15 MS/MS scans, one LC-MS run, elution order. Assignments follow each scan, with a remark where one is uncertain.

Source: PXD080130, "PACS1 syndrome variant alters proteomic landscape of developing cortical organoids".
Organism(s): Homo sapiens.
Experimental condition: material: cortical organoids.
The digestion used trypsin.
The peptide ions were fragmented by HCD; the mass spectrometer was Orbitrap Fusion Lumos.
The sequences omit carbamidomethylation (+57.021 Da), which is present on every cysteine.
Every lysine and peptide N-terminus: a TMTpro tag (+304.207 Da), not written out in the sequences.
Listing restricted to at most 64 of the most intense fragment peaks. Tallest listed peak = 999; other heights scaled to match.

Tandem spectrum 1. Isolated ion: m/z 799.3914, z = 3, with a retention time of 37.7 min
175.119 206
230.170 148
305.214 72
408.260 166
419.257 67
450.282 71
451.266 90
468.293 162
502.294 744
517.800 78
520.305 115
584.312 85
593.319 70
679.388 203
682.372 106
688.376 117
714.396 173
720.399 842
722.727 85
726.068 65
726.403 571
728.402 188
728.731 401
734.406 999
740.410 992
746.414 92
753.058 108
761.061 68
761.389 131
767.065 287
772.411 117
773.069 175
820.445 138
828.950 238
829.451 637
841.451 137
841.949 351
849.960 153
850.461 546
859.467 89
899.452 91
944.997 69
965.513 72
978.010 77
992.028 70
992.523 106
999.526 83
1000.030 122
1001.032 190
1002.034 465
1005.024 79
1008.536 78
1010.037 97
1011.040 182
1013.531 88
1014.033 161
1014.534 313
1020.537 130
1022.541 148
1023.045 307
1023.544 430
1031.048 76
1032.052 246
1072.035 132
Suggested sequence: GGT[Phospho]PAGSARGSPT[Phospho]RPNPPVR [unlikely, 35%]; GGT[Phospho]PAGSARGS[Phospho]PTRPNPPVR [unlikely, 35%]; GGT[Phospho]PAGS[Phospho]ARGSPTRPNPPVR [unlikely, 15%]; something unlisted [unlikely, 15%]
Positional isomers that this scan does not fully resolve.
Protein match: Dihydropyrimidinase-related protein 3 (DPYSL3, Q14195)
Protein positions: 512-531
Organism: Homo sapiens
Matched peaks (first sequence):
y(1)	175.12
whole tag	305.21
b(2)	419.26
y(4)-H2O	450.28
y(4)-NH3	451.27
y(4)	468.29
b(3)-H3PO4	502.29
b(11)-H3PO4++	593.32
y(6)	679.39
y(17)-H3PO4++	849.96

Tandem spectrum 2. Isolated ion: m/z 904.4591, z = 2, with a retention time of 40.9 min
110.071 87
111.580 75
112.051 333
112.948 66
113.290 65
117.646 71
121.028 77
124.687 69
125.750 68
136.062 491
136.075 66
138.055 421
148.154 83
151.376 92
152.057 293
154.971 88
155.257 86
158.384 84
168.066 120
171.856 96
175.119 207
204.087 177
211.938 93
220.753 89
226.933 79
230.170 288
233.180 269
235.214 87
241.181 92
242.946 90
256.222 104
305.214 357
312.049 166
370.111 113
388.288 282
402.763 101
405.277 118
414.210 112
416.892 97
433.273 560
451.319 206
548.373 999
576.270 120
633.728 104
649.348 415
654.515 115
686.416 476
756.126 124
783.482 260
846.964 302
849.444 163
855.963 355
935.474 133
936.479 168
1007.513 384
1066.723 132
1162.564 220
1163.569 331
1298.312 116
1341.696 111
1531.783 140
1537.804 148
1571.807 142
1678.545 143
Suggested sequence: QTDAQSASS[Phospho]PK [likely, 80%]; QTDAQSAS[Phospho]SPK [unlikely, 20%]
Positional isomers that this scan does not fully resolve.
Protein match: Glutamate receptor-interacting protein 1 (GRIP1, Q9Y3R0)
Protein positions: 754-764
Organism: Homo sapiens
Matched peaks (first sequence):
whole tag	305.21
a(1)	405.28
b(1)	433.27
y(1)	451.32
y(2)	548.37
b(3)	649.35
b(6)	935.47
b(9)-H3PO4	1162.56

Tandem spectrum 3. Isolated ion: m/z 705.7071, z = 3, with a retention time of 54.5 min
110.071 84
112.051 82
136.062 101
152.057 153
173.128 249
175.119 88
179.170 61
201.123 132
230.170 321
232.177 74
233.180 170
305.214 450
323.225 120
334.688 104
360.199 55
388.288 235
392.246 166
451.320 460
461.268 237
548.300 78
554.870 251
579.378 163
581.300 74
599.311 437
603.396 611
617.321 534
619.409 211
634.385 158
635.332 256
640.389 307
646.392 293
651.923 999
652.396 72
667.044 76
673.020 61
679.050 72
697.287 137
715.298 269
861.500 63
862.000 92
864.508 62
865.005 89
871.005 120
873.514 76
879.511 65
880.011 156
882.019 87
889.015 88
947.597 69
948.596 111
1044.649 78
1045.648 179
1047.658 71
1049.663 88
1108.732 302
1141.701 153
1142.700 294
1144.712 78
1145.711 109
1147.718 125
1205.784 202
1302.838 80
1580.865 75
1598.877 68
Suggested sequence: SS[Phospho]SS[Phospho]PPPKQK [likely, 80%]; SSS[Phospho]S[Phospho]PPPKQK [unlikely, 15%]
Positional isomers that this scan does not fully resolve.
Protein match: Serine/arginine repetitive matrix protein 2 (SRRM2, Q9UQ35)
Protein positions: 817-826
Organism: Homo sapiens
Matched peaks (first sequence):
whole tag	305.21
b(1)	392.25
y(1)	451.32
b(2)-H3PO4	461.27
b(3)-H3PO4	548.30
y(4)++	554.87
y(2)	579.38
y(5)++	603.40
y(6)++	651.92
b(4)-H3PO4	715.30
y(4)	1108.73
y(5)	1205.78
y(6)	1302.84

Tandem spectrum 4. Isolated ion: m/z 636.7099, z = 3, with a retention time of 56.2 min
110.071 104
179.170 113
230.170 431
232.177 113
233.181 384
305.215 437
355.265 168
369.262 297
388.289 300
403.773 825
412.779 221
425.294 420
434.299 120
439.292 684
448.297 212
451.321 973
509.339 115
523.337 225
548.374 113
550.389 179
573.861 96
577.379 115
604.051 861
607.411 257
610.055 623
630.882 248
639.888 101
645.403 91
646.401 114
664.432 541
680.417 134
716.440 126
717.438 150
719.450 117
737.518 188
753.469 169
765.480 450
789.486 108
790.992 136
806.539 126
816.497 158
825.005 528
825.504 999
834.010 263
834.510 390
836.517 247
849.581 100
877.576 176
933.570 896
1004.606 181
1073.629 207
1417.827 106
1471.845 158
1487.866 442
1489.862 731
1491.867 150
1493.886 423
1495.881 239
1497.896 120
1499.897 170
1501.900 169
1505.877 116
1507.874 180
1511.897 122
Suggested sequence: KS[Phospho]APATGGVK [confident, 99%]
Modified residues: phosphorylation on S2
Error: +0.8 ppm
Matched peaks:
whole tag	305.22
b(1)++	369.26
b(2)-H3PO4++	403.77
b(3)-H3PO4++	439.29
y(1)	451.32
b(5)-H3PO4++	523.34
y(2)	550.39
b(6)-H3PO4++	573.86
prec-H3PO4+++	604.05
y(3)	607.41
b(8)-H3PO4++	630.88
y(4)	664.43
b(9)-H3PO4++	680.42
b(1)	737.52
y(5)	765.48
b(2)-H3PO4	806.54
y(6)	836.52
b(3)-H3PO4	877.58
y(7)	933.57
y(8)	1004.61
y(9)-H3PO4	1073.63

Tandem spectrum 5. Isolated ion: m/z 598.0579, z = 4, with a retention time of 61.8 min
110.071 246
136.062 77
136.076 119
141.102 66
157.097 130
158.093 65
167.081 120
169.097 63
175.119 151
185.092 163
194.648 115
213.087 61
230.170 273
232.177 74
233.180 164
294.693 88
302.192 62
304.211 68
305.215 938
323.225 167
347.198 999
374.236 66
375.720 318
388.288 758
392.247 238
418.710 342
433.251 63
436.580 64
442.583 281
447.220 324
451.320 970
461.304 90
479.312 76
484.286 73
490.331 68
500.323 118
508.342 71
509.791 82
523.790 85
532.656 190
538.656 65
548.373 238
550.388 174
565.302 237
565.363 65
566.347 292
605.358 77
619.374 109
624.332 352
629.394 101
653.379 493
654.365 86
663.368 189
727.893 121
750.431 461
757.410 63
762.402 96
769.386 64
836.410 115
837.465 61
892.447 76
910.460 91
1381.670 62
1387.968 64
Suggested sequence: SYS[Phospho]PDGKESPSDK [confident, 98%]
Modified residues: phosphorylation on S3
Error: -0.3 ppm
Protein match: Matrin-3 (MATR3, P43243)
Protein positions: 596-608
Organism: Homo sapiens
Matched peaks:
imm Y	136.08
whole tag	305.22
y(4)++	375.72
b(1)	392.25
y(1)	451.32
y(2)	566.35
internal-DGK	605.36
internal-GKE	619.37
b(3)-H3PO4	624.33
y(3)	653.38
b(7)-H3PO4++	663.37
b(8)-H3PO4++	727.89
y(4)	750.43
b(5)-H3PO4	836.41
y(5)	837.47

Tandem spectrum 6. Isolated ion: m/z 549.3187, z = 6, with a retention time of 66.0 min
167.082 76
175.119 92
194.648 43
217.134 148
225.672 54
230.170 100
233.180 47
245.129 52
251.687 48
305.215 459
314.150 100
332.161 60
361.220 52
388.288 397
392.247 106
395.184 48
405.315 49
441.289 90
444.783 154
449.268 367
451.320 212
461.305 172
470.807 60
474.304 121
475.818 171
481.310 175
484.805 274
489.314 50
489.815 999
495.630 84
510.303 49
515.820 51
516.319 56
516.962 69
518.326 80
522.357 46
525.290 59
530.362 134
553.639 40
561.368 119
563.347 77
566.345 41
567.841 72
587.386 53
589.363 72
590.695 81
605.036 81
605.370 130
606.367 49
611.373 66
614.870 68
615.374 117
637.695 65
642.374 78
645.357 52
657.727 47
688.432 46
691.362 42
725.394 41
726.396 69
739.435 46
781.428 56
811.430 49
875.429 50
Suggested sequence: SGPKPFSAPKPQTS[Phospho]PSPKR [likely, 75%]; SGPKPFSAPKPQT[Phospho]SPSPKR [unlikely, 10%]; SGPKPFSAPKPQTSPS[Phospho]PKR [unlikely, 5%]
Positional isomers that this scan does not fully resolve.
Protein match: Adenylyl cyclase-associated protein 1 (CAP1, Q01518)
Protein positions: 295-313
Organism: Homo sapiens
Matched peaks (first sequence):
y(1)	175.12
whole tag	305.22
internal-PFS-H2O	314.15
internal-PFS	332.16
b(1)	392.25
y(5)++	444.78
b(2)	449.27
b(4)++	489.82
a(3)	518.33
internal-GPK	587.39
y(11)+++	637.70
y(9)-H3PO4++	642.37
internal-SAPK	688.43
y(9)++	691.36
b(9)++	739.44

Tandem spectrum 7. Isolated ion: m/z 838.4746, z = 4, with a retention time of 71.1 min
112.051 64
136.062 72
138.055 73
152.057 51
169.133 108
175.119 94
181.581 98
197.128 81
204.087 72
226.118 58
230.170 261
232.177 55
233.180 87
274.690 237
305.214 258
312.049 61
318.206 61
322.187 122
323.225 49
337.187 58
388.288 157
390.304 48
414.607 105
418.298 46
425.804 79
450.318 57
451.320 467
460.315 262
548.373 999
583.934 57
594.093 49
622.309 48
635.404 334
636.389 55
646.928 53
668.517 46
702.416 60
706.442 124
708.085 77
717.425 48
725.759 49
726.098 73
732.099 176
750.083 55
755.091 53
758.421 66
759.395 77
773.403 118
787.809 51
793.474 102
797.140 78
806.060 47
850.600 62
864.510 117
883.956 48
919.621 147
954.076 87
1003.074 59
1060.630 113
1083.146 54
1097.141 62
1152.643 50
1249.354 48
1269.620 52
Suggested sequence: LKS[Phospho]PSQKQDGGTAPVASASPK [confident, 98%]
Modified residues: phosphorylation on S3
Error: -1.8 ppm
Protein match: RNA-binding protein 15 (RBM15, Q96T37)
Protein positions: 763-783
Organism: Homo sapiens
Matched peaks:
internal-PV-CO	169.13
internal-PV	197.13
y(2)++	274.69
whole tag	305.21
y(3)++	318.21
a(1)	390.30
b(1)	418.30
b(2)++	425.80
y(1)	451.32
b(3)-H3PO4++	460.32
y(2)	548.37
y(3)	635.40
y(4)	706.44
y(5)	793.47
b(2)	850.60
y(6)	864.51
b(3)-H3PO4	919.62
b(9)-H3PO4++	954.08
b(9)++	1003.07
y(8)	1060.63
b(13)-H3PO4++	1097.14

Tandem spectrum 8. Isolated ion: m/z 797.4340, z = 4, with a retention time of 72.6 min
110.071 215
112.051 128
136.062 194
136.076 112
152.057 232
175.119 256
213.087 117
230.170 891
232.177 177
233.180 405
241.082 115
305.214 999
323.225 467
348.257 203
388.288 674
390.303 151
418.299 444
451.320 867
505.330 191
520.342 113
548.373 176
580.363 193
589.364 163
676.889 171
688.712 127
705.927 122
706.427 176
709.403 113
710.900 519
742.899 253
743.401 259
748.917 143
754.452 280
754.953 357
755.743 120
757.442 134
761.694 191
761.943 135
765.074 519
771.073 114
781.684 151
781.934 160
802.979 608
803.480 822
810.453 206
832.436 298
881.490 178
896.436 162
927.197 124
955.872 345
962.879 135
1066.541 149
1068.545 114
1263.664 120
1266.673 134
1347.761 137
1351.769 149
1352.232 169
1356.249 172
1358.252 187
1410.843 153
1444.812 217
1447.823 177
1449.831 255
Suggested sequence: LSM[Oxidation]EDSKS[Phospho]PPPKATEEK [likely, 80%]; LSM[Oxidation]EDS[Phospho]KSPPPKATEEK [unlikely, 15%]
Positional isomers that this scan does not fully resolve.
Protein match: Regulation of nuclear pre-mRNA domain-containing protein 1B (RPRD1B, Q9NQG5)
Protein positions: 127-143
Organism: Homo sapiens
Matched peaks (first sequence):
whole tag	305.21
a(1)	390.30
b(1)	418.30
y(1)	451.32
b(2)	505.33
y(2)	580.36
y(7)++	705.93
y(7)++ isotope	706.43
y(3)	709.40
b(8)-H3PO4++	742.90
b(8)-H3PO4++ isotope	743.40
y(8)++	754.45
y(8)++ isotope	754.95
y(9)++	802.98
y(9)++ isotope	803.48
y(4)	810.45
b(5)-CH4SO	832.44
y(5)	881.49
b(5)	896.44
b(7)-CH4SO	1351.77
y(7)	1410.84

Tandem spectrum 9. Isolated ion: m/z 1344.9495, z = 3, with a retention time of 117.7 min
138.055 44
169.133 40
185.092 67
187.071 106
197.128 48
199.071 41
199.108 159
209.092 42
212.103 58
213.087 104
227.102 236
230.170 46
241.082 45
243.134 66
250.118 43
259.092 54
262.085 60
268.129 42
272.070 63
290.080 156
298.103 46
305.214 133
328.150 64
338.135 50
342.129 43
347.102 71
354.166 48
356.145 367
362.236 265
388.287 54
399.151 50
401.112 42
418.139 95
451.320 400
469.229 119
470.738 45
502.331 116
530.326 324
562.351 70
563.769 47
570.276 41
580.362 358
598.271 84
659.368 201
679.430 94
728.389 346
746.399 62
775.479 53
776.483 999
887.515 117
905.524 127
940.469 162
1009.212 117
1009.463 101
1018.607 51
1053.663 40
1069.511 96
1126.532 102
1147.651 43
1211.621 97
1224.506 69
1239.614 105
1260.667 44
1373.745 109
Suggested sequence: GPAES[Phospho]PDEGITTTEGEGECEQTPEELEPVEK [confident, 99%]
Modified residues: phosphorylation on S5
Error: +1.3 ppm
Protein match: Microtubule-associated protein 1B (MAP1B, P46821)
Protein positions: 887-917
Organism: Homo sapiens
Matched peaks:
internal-PV-CO	169.13
internal-PD-CO	185.09
internal-EG	187.07
internal-PV	197.13
internal-TP	199.11
internal-PE-H2O	209.09
internal-PD	213.09
internal-PE	227.10
internal-EE-H2O	241.08
internal-EL	243.13
internal-EE	259.09
internal-EC-CO	262.09
internal-EC-H2O	272.07
internal-EC	290.08
whole tag	305.21
internal-TPE	328.15
internal-PEE-H2O	338.14
internal-PDE	342.13
internal-GEC	347.10
internal-PEE	356.15
b(1)	362.24
internal-PDEG	399.15
internal-CEQ	418.14
y(1)	451.32
internal-PEEL	469.23
a(3)	502.33
b(3)	530.33
y(2)-H2O	562.35
y(2)	580.36
internal-PEELE	598.27
b(4)	659.37
y(3)	679.43
b(5)-H3PO4	728.39
y(4)	776.48
y(5)-H2O	887.52
y(5)	905.52
b(7)-H3PO4	940.47
y(6)	1018.61
b(8)-H3PO4	1069.51
b(9)-H3PO4	1126.53
y(7)	1147.65
b(9)	1224.51
b(10)-H3PO4	1239.61
y(9)	1373.75

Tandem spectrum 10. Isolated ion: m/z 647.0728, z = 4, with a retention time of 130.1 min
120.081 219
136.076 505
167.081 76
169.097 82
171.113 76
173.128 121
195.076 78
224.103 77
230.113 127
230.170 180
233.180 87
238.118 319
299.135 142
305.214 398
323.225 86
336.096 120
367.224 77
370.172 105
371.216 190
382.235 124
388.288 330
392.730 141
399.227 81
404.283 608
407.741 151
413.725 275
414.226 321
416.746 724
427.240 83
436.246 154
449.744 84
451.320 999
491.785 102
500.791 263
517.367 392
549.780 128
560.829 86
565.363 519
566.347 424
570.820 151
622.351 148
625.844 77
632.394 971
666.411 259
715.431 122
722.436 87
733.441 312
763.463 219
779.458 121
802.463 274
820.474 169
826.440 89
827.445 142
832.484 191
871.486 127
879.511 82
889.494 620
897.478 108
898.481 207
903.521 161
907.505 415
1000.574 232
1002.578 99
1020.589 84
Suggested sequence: VLDTSSLTQS[Phospho]APAS[Phospho]PTNK [possible, 55%]; VLDTSSLT[Phospho]QSAPAS[Phospho]PTNK [possible, 45%]
Positional isomers that this scan does not fully resolve.
Protein match: Regulatory-associated protein of mTOR (RPTOR, Q8N122)
Protein positions: 850-867
Organism: Homo sapiens
Matched peaks (first sequence):
internal-AP	169.10
internal-TQ	230.11
whole tag	305.21
internal-S[Phospho]AP	336.10
y(4)++	382.24
b(1)	404.28
y(5)-H3PO4++	416.75
y(1)	451.32
y(7)-H3PO4++	500.79
b(2)	517.37
y(7)++	549.78
y(2)	565.36
b(3)	632.39
y(3)	666.41
b(4)-H2O	715.43
b(4)	733.44
y(4)	763.46
b(5)-H2O	802.46
b(5)	820.47
y(5)-H3PO4	832.48
a(6)	879.51
b(6)-H2O	889.49
y(6)-H3PO4	903.52
b(6)	907.51
y(7)-H3PO4	1000.57
b(7)-H2O	1002.58
b(7)	1020.59

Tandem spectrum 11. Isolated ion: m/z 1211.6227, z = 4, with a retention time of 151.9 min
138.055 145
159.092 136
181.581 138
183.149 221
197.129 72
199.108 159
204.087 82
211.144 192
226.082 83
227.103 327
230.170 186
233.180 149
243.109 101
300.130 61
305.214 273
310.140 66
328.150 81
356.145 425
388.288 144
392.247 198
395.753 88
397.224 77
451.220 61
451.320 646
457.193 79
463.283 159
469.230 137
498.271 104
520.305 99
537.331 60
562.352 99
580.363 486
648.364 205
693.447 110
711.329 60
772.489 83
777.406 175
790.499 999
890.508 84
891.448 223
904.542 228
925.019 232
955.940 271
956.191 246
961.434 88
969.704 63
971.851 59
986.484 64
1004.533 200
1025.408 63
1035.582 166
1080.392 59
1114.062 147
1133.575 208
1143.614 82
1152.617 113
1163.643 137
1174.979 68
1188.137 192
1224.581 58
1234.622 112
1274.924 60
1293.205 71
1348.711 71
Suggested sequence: SAGQENLETLKS[Phospho]PETQAPLWTPEEINQGAMNPLEK [probable, 95%]
Modified residues: phosphorylation on S12
Error: +0.2 ppm
Protein match: Nestin (NES, P48681)
Protein positions: 831-865
Organism: Homo sapiens
Matched peaks:
imm W	159.09
internal-PL-CO	183.15
internal-TP	199.11
internal-PL	211.14
internal-PE	227.10
internal-NQ	243.11
internal-NQG	300.13
whole tag	305.21
internal-PET-H2O	310.14
internal-PET	328.15
internal-PEE	356.15
b(1)	392.25
y(4)++	395.75
internal-PLW	397.22
y(1)	451.32
internal-TPEE	457.19
b(2)	463.28
internal-PEEI	469.23
internal-PLWT	498.27
b(3)	520.31
y(2)-H2O	562.35
y(2)	580.36
b(4)	648.36
y(3)	693.45
internal-PEEINQ	711.33
y(4)-H2O	772.49
b(5)	777.41
y(4)	790.50
b(11)++	890.51
b(6)	891.45
y(5)	904.54
b(12)-H3PO4++	925.02
b(7)	1004.53
y(6)	1035.58
b(8)	1133.58
b(16)-H3PO4++	1152.62
y(8)	1163.64
b(17)-H3PO4++	1188.14
b(9)	1234.62
b(19)-H3PO4++	1293.21

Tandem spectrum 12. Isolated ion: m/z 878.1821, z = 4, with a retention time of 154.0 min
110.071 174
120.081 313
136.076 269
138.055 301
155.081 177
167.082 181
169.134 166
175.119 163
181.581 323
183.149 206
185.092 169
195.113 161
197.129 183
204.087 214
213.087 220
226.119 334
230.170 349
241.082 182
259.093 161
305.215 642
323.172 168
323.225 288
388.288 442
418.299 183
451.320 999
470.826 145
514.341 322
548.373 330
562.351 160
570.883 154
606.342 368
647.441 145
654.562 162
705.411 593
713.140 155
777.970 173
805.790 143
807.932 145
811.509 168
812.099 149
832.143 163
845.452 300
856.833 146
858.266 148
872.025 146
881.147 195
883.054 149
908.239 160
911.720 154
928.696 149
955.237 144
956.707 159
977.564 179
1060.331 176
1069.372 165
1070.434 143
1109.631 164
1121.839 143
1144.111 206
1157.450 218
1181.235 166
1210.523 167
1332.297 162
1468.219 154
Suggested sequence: ETAVPGPLGIEDIS[Phospho]PNLS[Phospho]PDDKSFSR [unlikely, 30%]; ETAVPGPLGIEDISPNLS[Phospho]PDDKSFS[Phospho]R [unlikely, 10%]; ETAVPGPLGIEDISPNLS[Phospho]PDDKS[Phospho]FSR [unlikely, 5%]; ETAVPGPLGIEDISPNLSPDDKS[Phospho]FS[Phospho]R [unlikely, 5%]; something unlisted [possible, 50%]
Positional isomers that this scan does not fully resolve.
Matched peaks (first sequence):
imm F	120.08
y(1)	175.12
whole tag	305.22
b(3)	606.34
b(4)	705.41

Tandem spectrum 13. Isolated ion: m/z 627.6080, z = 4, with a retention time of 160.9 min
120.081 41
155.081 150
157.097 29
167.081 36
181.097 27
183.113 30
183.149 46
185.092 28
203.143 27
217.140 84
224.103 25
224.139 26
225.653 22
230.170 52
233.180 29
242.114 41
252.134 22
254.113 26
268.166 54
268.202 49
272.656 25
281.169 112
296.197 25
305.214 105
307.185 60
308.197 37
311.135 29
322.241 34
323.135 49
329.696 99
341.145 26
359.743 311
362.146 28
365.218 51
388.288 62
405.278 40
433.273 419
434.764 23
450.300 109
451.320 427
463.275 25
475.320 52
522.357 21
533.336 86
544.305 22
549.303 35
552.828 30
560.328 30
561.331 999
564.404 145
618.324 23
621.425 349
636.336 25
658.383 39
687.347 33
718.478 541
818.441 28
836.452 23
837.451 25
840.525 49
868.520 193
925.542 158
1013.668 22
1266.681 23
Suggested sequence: QQPPLGPSSSLLS[Phospho]LPGLK [possible, 60%]; QQPPLGPSSS[Phospho]LLSLPGLK [unlikely, 15%]; QQPPLGPSS[Phospho]SLLSLPGLK [unlikely, 10%]; QQPPLGPS[Phospho]SSLLSLPGLK [unlikely, 10%]
Positional isomers that this scan does not fully resolve.
Protein match: TBC1 domain family member 10B (TBC1D10B, Q4KMP7)
Protein positions: 649-666
Organism: Homo sapiens
Matched peaks (first sequence):
internal-GP	155.08
internal-PS-CO	157.10
internal-PS-H2O	167.08
internal-PS	185.09
internal-GPS-H2O	224.10
internal-GPS	242.11
internal-PLG	268.17
whole tag	305.21
internal-PPL	308.20
y(4)++	359.74
internal-PPLG	365.22
a(1)	405.28
b(1)	433.27
y(1)	451.32
a(2)	533.34
b(2)-NH3	544.31
internal-PPLGPS	549.30
b(2)	561.33
y(2)	564.40
y(3)	621.43
b(3)	658.38
y(4)	718.48
a(5)	840.53
b(5)	868.52
b(6)	925.54
y(7)-H3PO4	1013.67

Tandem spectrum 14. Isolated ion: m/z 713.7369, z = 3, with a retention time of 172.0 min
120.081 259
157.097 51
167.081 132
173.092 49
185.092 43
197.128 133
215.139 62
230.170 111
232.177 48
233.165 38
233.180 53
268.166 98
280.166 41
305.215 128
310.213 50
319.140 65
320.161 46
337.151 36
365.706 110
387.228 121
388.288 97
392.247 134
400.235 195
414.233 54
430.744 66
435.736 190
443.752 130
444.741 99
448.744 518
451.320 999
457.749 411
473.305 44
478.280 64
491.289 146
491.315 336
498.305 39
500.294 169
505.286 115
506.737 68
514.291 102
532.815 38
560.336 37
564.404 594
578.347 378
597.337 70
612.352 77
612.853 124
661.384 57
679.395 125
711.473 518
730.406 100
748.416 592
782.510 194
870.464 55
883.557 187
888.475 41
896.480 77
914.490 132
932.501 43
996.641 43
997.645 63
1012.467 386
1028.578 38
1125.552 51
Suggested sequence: SVSTS[Phospho]PSILTAFLK [confident, 99%]
Modified residues: phosphorylation on S5
Error: +0.2 ppm
Protein match: G protein-regulated inducer of neurite outgrowth 3 (GPRIN3, Q6ZVF9)
Protein positions: 332-345
Organism: Homo sapiens
Matched peaks:
imm F	120.08
internal-PS-CO	157.10
internal-PS-H2O	167.08
internal-TA	173.09
internal-PS	185.09
internal-LT-H2O	197.13
internal-LT	215.14
whole tag	305.22
internal-TAF	320.16
b(1)	392.25
y(1)	451.32
b(2)-H2O	473.31
b(2)	491.32
b(3)-H2O	560.34
y(2)	564.40
b(3)	578.35
b(4)-H2O	661.38
b(4)	679.40
y(3)	711.47
b(5)-H3PO4	748.42
y(4)	782.51
y(5)	883.56
b(7)-H3PO4	932.50
y(6)	996.64
b(7)-H2O	1012.47
b(8)-H2O	1125.55

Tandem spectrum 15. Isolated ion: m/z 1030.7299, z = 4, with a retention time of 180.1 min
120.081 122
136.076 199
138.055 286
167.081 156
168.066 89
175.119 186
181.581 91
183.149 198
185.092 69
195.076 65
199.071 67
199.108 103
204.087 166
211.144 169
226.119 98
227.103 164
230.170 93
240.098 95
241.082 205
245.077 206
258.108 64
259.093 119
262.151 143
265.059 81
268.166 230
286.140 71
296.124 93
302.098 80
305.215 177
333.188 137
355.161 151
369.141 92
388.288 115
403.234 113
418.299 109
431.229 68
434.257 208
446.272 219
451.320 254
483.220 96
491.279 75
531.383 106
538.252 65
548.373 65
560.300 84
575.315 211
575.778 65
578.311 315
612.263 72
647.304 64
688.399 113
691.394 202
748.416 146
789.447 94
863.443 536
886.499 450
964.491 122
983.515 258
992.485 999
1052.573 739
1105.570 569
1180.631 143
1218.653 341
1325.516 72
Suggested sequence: EGSLGDELLPLGYS[Phospho]EPEQQEGASAGAPS[Phospho]PTLELASR [possible, 40%]; EGSLGDELLPLGYSEPEQQEGAS[Phospho]AGAPS[Phospho]PTLELASR [unlikely, 35%]; EGSLGDELLPLGY[Phospho]SEPEQQEGASAGAPS[Phospho]PTLELASR [unlikely, 25%]
Positional isomers that this scan does not fully resolve.
Protein match: BTB/POZ domain-containing protein KCTD12 (KCTD12, Q96CX2)
Protein positions: 149-184
Organism: Homo sapiens
Matched peaks (first sequence):
imm Y	136.08
y(1)	175.12
internal-LP-CO	183.15
internal-PT	199.11
internal-LP	211.14
internal-GAP	226.12
internal-EP	227.10
internal-EQ-H2O	240.10
internal-DE	245.08
internal-EQ	258.11
y(2)	262.15
internal-PS[Phospho]	265.06
internal-PLG	268.17
internal-LGD	286.14
internal-GDE	302.10
whole tag	305.22
y(3)	333.19
internal-PEQ	355.16
internal-PLGY	431.23
b(1)	434.26
y(4)	446.27
internal-PEQQ	483.22
b(2)	491.28
b(3)-H2O	560.30
y(5)	575.32
y(10)++	575.78
b(3)	578.31
internal-PEQQE	612.26
y(6)	688.40
b(4)	691.39
b(5)	748.42
y(7)	789.45
b(6)	863.44
y(8)	886.50
a(7)	964.49
b(7)	992.49
y(10)-H3PO4	1052.57
b(8)	1105.57
y(12)-H3PO4	1180.63
b(9)	1218.65